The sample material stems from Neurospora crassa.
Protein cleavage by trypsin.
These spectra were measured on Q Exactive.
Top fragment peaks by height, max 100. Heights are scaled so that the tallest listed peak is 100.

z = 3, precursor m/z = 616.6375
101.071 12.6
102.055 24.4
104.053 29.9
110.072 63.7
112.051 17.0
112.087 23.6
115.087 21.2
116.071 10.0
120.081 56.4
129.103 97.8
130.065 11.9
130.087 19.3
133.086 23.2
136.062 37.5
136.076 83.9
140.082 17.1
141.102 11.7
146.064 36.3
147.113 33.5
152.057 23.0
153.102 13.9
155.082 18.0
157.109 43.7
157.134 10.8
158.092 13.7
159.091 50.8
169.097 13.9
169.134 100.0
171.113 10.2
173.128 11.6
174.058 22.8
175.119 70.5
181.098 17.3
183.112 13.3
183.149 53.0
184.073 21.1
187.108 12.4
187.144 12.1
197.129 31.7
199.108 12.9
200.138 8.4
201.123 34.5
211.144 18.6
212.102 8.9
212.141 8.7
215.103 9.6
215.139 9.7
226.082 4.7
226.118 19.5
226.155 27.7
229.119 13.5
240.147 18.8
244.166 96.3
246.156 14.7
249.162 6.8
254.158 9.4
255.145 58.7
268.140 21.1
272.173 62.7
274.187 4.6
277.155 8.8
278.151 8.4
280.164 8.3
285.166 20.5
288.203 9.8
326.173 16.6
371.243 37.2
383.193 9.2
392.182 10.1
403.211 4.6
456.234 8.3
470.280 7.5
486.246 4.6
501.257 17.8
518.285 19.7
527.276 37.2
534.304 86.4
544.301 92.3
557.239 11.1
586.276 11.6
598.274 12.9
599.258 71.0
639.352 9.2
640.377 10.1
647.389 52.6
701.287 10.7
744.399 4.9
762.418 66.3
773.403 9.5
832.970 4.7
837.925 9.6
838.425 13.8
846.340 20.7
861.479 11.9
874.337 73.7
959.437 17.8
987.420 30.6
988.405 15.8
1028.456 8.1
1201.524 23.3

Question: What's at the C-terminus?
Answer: R, that is, arginine.

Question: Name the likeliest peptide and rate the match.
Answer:
1) [Acetyl]-MENDRGEIVDLYVPR [near certain]

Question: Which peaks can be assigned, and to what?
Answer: 534.30 [y4], 136.08 [immonium Y], 874.34 [b7], 175.12 [y1], 762.42 [y6], 272.17 [y2], 255.15 [y2-NH3], 647.39 [y5], 157.11 [y1-H2O], 371.24 [y3], 146.06 [a1], 987.42 [b8], 104.05 [immonium M], 102.06 [immonium E], 112.09 [immonium R-NH3], 1201.52 [b10], 174.06 [b1], 846.34 [a7], 838.43 [y14 2+ isotope], 158.09 [y1-NH3], 861.48 [y7], 392.18 [internal DLY], 837.93 [y14 2+], 773.40 [y13 2+], 744.40 [y6-H2O]

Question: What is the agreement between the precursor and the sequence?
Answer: Expected m/z 616.6367; deviation +1.3 ppm.

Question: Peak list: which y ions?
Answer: y1, y2, y3, y4, y5, y6, y7, y13 and y14.

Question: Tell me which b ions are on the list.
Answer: b1, b7, b8 and b10.

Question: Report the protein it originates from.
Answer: Small ribosomal subunit protein eS21 (crp-7, O93798), residues 1 to 15.